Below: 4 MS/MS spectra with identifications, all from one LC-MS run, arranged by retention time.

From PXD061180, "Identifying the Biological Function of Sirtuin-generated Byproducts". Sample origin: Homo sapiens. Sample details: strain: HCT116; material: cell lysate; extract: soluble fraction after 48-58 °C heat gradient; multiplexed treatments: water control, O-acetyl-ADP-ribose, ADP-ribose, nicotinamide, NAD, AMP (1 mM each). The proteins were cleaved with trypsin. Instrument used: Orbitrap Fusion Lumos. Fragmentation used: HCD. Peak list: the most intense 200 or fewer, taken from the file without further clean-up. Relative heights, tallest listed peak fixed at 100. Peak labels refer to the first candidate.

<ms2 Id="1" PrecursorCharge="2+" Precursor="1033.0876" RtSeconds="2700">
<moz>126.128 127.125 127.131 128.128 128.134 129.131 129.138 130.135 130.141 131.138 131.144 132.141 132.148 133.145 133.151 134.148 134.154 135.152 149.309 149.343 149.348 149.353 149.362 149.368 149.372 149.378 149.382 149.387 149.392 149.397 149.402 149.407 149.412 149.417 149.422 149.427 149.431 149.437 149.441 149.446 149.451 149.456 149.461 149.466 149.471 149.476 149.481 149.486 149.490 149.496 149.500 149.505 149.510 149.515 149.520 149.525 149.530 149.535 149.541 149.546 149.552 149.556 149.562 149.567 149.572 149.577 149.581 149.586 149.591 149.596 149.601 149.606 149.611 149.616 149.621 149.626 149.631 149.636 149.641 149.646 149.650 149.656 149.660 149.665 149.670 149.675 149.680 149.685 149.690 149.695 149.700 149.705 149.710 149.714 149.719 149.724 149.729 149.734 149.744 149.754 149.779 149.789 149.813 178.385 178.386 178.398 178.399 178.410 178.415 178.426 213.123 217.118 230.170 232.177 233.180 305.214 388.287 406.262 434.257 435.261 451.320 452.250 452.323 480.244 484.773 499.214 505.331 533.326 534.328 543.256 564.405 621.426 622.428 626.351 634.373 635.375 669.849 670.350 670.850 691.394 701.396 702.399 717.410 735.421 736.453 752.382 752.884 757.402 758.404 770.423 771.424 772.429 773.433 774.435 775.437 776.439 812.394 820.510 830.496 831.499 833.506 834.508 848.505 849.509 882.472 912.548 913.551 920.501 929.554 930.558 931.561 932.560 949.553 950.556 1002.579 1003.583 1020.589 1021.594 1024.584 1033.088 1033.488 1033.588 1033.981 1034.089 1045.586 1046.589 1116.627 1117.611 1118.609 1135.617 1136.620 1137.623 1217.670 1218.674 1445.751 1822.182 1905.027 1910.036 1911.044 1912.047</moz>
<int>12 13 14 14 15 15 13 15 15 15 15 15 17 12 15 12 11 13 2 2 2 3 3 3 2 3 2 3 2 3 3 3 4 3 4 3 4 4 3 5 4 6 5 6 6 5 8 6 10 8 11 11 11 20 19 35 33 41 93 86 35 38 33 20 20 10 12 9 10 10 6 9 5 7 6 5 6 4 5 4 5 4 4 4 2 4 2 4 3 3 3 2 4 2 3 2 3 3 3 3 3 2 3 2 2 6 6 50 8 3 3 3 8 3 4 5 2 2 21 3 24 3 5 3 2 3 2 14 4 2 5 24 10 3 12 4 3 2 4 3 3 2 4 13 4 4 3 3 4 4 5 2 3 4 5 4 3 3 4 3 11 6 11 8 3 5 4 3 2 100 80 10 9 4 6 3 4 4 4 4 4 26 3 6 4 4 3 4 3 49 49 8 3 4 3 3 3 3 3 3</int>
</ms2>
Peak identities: y1 451.320, y2 564.405, y3 621.426, y4 736.453, y5 833.506, y6 930.558, y7 1045.586, y8 1116.627, y9 1217.670, b1 434.257, b2 533.326, b3 634.373, b4 735.421, b5 848.505, b6 949.553, b7 1020.589, b8 1135.617, y6-18 912.548, b4-18 717.410, b5-18 830.496, b7-18 1002.579, b8-18 1117.611, a1 406.262, a2 505.331, a5 820.510, precursor^2 1033.088, int(PPDGI) 480.244, tag ion 305.214, reporter ion 126.128, reporter ion 127.125, reporter ion 127.131, reporter ion 128.128, reporter ion 128.134, reporter ion 129.131, reporter ion 129.138, reporter ion 130.135, reporter ion 130.141, reporter ion 131.138, reporter ion 131.144, reporter ion 132.141, reporter ion 132.148, reporter ion 133.145, reporter ion 133.151, reporter ion 134.148, reporter ion 134.154, reporter ion 135.152, b1 iso1 435.261, y1 iso1 452.323, b2 iso1 534.328, y3 iso1 622.428, b3 iso1 635.375, b5-18 iso1 831.499, y5 iso1 834.508, b5 iso1 849.509, y6-18 iso1 913.551, y6 iso1 931.561, y6 iso2 932.560, b6 iso1 950.556, b7-18 iso1 1003.583, b7 iso1 1021.594, y7 iso1 1046.589, b8-18 iso1 1118.609, b8 iso1 1136.620, b8 iso2 1137.623, y9 iso1 1218.674
Likeliest peptide: [+304.2071]-EVTTLTADPPDGIK[+304.2071]
Match confidence: 99%
Cleavages seen: 13 of 13; Taxon: Homo sapiens

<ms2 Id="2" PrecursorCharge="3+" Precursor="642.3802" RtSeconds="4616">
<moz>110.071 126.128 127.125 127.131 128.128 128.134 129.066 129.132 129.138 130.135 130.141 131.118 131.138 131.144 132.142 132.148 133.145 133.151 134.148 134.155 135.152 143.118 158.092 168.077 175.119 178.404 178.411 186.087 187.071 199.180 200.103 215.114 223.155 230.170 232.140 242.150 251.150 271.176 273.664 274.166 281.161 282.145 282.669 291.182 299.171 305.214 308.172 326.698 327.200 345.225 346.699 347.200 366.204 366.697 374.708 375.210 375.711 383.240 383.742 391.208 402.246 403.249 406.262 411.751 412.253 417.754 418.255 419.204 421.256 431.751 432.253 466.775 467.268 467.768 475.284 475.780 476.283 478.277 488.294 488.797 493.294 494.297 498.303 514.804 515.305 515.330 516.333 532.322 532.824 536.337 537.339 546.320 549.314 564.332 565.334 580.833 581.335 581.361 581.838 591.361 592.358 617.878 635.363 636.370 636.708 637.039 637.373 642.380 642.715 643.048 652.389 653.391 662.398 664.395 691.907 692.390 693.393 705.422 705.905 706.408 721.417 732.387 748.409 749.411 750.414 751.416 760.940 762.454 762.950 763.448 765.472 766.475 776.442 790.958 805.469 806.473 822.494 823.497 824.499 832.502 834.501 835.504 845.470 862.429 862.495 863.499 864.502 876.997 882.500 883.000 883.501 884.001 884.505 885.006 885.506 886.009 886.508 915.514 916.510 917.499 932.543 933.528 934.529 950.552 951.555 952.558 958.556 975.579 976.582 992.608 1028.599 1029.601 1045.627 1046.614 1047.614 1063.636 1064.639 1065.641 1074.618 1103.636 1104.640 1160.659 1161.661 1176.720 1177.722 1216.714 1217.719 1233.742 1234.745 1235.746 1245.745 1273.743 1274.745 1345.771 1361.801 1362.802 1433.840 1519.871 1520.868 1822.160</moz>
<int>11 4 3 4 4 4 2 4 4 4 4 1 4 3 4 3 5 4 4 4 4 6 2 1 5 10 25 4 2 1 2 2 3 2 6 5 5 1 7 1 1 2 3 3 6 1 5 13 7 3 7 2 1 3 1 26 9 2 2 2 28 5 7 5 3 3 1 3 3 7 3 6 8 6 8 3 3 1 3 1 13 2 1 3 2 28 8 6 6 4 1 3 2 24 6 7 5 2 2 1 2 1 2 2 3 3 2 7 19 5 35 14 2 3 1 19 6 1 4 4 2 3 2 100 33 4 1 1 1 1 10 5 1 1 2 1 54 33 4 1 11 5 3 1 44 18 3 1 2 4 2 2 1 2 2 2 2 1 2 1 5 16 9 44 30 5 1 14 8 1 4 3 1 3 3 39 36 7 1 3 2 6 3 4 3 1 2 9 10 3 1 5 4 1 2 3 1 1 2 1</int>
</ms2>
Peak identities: y1 175.119, y2 232.140, y3 345.225, y4 402.246, y5 515.330, y6 652.389, y6^2 326.698, y7 765.472, y7^2 383.240, y8 822.494, y8^2 411.751, y9 950.552, y10 1063.636, y10^2 532.322, y11 1176.720, y12 1233.742, y13 1361.801, y15 1519.871, b1 406.262, b2 493.294, b3 564.332, b4 692.390, b5 749.411, b6 862.495, b7 975.579, b8 1103.636, b9 1160.659, b10 1273.743, b11^2 705.905, b12^2 762.454, b13^2 790.958, y1-17 158.092, y2-17 215.114, y5-17 498.303, y6-17 635.363, y8-17 805.469, y9-17 933.528, y9-17^2 467.268, y10-17 1046.614, y12-17 1216.714, b2-18 475.284, b3-18 546.320, b5-17 732.387, b6-17 845.470, b7-17 958.556, a3 536.337, a4 664.395, a5 721.417, a6 834.501, a10 1245.745, precursor-17^3 636.708, precursor^3 642.380, int(QG) 186.087, int(AQ) 200.103, int(LH-28) 223.155, int(LQ) 242.150, int(LH) 251.150, int(QGI) 299.171, int(GLH) 308.172, int(QGIL) 412.253, int(GLHL) 421.256, imm(H) 110.071, tag ion 305.214, reporter ion 126.128, reporter ion 127.125, reporter ion 127.131, reporter ion 128.128, reporter ion 128.134, reporter ion 129.132, reporter ion 129.138, reporter ion 130.135, reporter ion 130.141, reporter ion 131.138, reporter ion 131.144, reporter ion 132.142, reporter ion 132.148, reporter ion 133.145, reporter ion 133.151, reporter ion 134.148, reporter ion 134.155, reporter ion 135.152, y6^2 iso1 327.200, y7^2 iso1 383.742, y4 iso1 403.249, y9-17^2 iso1 467.768, b2-18 iso1 476.283, b2 iso1 494.297, y5 iso1 516.333, y10^2 iso1 532.824, a3 iso1 537.339, b3 iso1 565.334, y6-17 iso1 636.370, precursor-17^3 iso1 637.039, precursor-17^3 iso2 637.373, y6 iso1 653.391, b4 iso1 693.393, b11^2 iso1 706.408, b5 iso1 750.414, b5 iso2 751.416, b12^2 iso1 762.950, b12^2 iso2 763.448, y7 iso1 766.475, y8-17 iso1 806.473, y8 iso1 823.497, y8 iso2 824.499, a6 iso1 835.504, b6 iso1 863.499, b6 iso2 864.502, y9-17 iso1 934.529, y9 iso1 951.555, y9 iso2 952.558, b7 iso1 976.582, y10-17 iso1 1047.614, y10 iso1 1064.639, y10 iso2 1065.641, b8 iso1 1104.640, b9 iso1 1161.661, y11 iso1 1177.722, y12-17 iso1 1217.719, y12 iso1 1234.745, y12 iso2 1235.746, b10 iso1 1274.745, y15 iso1 1520.868
Likeliest peptide: [+304.2071]-TSAQGILQGLHLGLGR
Match confidence: 99%
Cleavages seen: 15 of 15; Taxon: Homo sapiens

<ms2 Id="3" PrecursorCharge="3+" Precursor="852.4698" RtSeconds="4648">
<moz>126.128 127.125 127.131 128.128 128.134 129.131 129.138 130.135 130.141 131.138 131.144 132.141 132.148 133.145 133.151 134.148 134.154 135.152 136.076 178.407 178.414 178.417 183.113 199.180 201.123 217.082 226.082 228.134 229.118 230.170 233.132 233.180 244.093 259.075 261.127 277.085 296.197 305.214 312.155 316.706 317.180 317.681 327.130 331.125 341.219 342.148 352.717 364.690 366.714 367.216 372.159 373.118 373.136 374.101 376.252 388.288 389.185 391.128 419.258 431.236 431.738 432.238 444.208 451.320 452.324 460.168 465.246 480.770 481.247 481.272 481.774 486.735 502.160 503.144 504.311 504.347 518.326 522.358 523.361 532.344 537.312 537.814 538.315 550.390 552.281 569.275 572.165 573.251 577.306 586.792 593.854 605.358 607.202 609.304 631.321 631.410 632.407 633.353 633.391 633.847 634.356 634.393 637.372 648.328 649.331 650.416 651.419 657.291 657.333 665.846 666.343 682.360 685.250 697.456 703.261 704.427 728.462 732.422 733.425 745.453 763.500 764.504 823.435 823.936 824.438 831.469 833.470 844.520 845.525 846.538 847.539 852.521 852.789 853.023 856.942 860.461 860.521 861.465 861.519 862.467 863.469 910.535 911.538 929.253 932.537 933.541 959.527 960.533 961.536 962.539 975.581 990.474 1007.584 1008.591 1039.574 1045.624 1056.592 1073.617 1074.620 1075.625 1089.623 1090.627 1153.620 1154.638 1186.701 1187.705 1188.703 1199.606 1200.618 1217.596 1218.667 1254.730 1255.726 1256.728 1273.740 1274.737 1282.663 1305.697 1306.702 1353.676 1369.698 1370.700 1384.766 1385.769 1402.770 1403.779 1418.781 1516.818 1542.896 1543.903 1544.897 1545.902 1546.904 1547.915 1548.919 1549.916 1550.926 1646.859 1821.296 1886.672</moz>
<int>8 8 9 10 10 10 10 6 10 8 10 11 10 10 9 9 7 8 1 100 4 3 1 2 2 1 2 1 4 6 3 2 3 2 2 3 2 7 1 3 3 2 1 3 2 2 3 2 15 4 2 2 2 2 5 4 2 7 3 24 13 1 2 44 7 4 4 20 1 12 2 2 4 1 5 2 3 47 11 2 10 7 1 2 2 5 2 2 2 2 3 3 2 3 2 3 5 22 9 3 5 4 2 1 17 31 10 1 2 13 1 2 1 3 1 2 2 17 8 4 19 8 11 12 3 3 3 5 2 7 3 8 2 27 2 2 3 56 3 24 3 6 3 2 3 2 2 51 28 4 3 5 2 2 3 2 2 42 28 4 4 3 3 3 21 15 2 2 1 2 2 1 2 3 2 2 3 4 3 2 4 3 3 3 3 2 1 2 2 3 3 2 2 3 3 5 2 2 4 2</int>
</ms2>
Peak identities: y1 451.320, y2 522.358, y3 650.416, y4 763.500, y5 910.535, y6 1039.574, y7 1153.620, y8 1282.663, y9 1369.698, b1 376.252, b2 504.311, b3 633.353, b4 732.422, b5 861.465, b6 960.533, b7 1073.617, b8 1186.701, b9 1273.740, b10 1402.770, b11 1516.818, y2-18 504.347, y3-18 632.407, y3-17 633.391, y5-64 846.538, y6-64 975.581, y7-64 1089.623, y8-64 1218.667, y9-64 1305.697, y10-64 1418.781, b7-17 1056.592, b9-18 1255.726, b10-18 1384.766, a3 605.358, a4 704.427, a5 833.470, a6 932.537, a7 1045.624, int(LS-18) 183.113, int(LS) 201.123, int(SE) 217.082, int(EN-18) 226.082, int(EV) 229.118, int(M[+15.9949]L-28) 233.132, int(EN) 244.093, int(EM[+15.9949]-18) 259.075, int(M[+15.9949]L) 261.127, int(EM[+15.9949]) 277.085, int(SEN) 331.125, int(NEM[+15.9949]-18) 373.118, int(ENE) 373.136, int(M[+15.9949]LQ) 389.185, int(NEM[+15.9949]) 391.128, int(LSEN) 444.208, int(SENE) 460.168, tag ion 305.214, reporter ion 126.128, reporter ion 127.125, reporter ion 127.131, reporter ion 128.128, reporter ion 128.134, reporter ion 129.131, reporter ion 129.138, reporter ion 130.135, reporter ion 130.141, reporter ion 131.138, reporter ion 131.144, reporter ion 132.141, reporter ion 132.148, reporter ion 133.145, reporter ion 133.151, reporter ion 134.148, reporter ion 134.154, reporter ion 135.152, y1 iso1 452.324, y2 iso1 523.361, b3 iso1 634.356, y3-17 iso1 634.393, y3 iso1 651.419, b4 iso1 733.425, y4 iso1 764.504, y5-64 iso1 847.539, b5 iso1 862.467, b5 iso2 863.469, y5 iso1 911.538, a6 iso1 933.541, b6 iso1 961.536, b6 iso2 962.539, b7 iso1 1074.620, b7 iso2 1075.625, y7-64 iso1 1090.627, b8 iso1 1187.705, b8 iso2 1188.703, b9-18 iso1 1256.728, b9 iso1 1274.737, y9-64 iso1 1306.702, y9 iso1 1370.700, b10-18 iso1 1385.769, b10 iso1 1403.779
Likeliest peptide: [+304.2071]-AQEVEVLLSENEM[+15.9949]LQAK[+304.2071]
Match confidence: 99%
Cleavages seen: 16 of 16; Taxon: Homo sapiens

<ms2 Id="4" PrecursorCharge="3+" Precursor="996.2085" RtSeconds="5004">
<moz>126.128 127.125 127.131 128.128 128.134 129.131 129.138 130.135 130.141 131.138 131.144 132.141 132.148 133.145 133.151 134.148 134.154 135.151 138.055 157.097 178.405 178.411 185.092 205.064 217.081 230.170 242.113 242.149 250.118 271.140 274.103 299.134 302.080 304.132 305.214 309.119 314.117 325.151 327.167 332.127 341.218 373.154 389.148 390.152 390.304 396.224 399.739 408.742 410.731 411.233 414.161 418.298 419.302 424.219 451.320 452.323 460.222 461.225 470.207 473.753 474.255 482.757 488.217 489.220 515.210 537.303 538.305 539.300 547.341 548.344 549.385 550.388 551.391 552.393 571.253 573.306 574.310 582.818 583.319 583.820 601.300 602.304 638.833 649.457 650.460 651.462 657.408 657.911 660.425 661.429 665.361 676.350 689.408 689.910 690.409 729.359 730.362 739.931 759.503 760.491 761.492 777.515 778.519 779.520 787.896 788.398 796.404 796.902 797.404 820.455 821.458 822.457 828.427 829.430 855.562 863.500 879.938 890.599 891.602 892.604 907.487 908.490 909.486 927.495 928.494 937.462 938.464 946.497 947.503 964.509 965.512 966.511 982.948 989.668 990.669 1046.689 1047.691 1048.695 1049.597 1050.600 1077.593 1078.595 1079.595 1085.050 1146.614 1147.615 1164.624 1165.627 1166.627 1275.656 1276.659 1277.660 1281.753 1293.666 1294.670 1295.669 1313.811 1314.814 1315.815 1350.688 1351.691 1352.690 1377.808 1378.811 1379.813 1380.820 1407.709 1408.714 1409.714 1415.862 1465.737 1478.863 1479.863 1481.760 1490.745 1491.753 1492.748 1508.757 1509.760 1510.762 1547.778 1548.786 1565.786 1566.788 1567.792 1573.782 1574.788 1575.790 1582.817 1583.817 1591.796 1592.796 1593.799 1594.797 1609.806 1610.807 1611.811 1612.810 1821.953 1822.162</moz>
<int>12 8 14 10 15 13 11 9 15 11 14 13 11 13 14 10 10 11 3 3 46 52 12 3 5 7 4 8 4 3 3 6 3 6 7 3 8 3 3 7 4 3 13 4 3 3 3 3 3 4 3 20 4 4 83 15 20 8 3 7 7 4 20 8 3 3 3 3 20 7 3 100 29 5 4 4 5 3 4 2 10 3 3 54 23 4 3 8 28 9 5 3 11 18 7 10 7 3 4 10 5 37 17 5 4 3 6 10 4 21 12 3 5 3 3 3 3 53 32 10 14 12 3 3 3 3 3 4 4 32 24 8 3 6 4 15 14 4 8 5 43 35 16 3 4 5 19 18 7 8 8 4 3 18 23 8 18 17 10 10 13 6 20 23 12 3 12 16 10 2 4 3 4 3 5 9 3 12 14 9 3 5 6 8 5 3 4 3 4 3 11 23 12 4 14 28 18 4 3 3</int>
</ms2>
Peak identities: y1 451.320, y2 550.388, y3 649.457, y4 777.515, y5 890.599, y6 989.668, y7 1046.689, y10 1377.808, y10^2 689.408, y11 1478.863, y11^2 739.931, b1 418.298, b2 547.341, b3 660.425, b4 820.455, b5 907.487, b6 964.509, b7 1077.593, b8 1164.624, b9 1293.666, b10 1350.688, b11 1407.709, b12 1508.757, b13 1609.806, y4-18 759.503, y4-17 760.491, y10-64 1313.811, y10-64^2 657.408, y22-17^2 1276.659, b6-18 946.497, b8-18 1146.614, b9-18 1275.656, b12-18 1490.745, b13-18 1591.796, a1 390.304, a7 1049.597, int(GV) 157.097, int(PS) 185.092, int(M[+15.9949]G) 205.064, int(SE) 217.081, int(LQ) 242.149, int(SEG) 274.103, int(M[+15.9949]GV) 304.132, int(PSM[+15.9949]-18) 314.117, int(PSM[+15.9949]) 332.127, int(VLQ) 341.218, int(PSM[+15.9949]G) 389.148, int(PSM[+15.9949]GV) 488.217, int(PSM[+15.9949]GVL) 601.300, tag ion 305.214, reporter ion 126.128, reporter ion 127.125, reporter ion 127.131, reporter ion 128.128, reporter ion 128.134, reporter ion 129.131, reporter ion 129.138, reporter ion 130.135, reporter ion 130.141, reporter ion 131.138, reporter ion 131.144, reporter ion 132.141, reporter ion 132.148, reporter ion 133.145, reporter ion 133.151, reporter ion 134.148, reporter ion 134.154, reporter ion 135.151, int(PSM[+15.9949]G) iso1 390.152, b1 iso1 419.302, y1 iso1 452.323, int(PSM[+15.9949]GV) iso1 489.220, b2 iso1 548.344, y2 iso1 551.391, y2 iso2 552.393, int(PSM[+15.9949]GVL) iso1 602.304, y3 iso1 650.460, y3 iso2 651.462, b3 iso1 661.429, y10^2 iso1 689.910, y10^2 iso2 690.409, y4-17 iso1 761.492, y4 iso1 778.519, y4 iso2 779.520, b4 iso1 821.458, b4 iso2 822.457, y5 iso1 891.602, y5 iso2 892.604, b5 iso1 908.490, b5 iso2 909.486, b6-18 iso1 947.503, b6 iso1 965.512, b6 iso2 966.511, y6 iso1 990.669, y7 iso1 1047.691, y7 iso2 1048.695, a7 iso1 1050.600, b7 iso1 1078.595, b7 iso2 1079.595, b8-18 iso1 1147.615, b8 iso1 1165.627, b8 iso2 1166.627, b9 iso1 1294.670, b9 iso2 1295.669, y10-64 iso1 1314.814, y10-64 iso2 1315.815, b10 iso1 1351.691, b10 iso2 1352.690, y10 iso1 1378.811, y10 iso2 1379.813, y10 iso3 1380.820, b11 iso1 1408.714, b11 iso2 1409.714, y11 iso1 1479.863, b12 iso1 1509.760, b12 iso2 1510.762
Likeliest peptide: [+304.2071]-IELC[+57.0215]SGLSEGGTTPSM[+15.9949]GVLQVVK[+304.2071]
Match confidence: 99%
Cleavages seen: 20 of 22; Taxon: Homo sapiens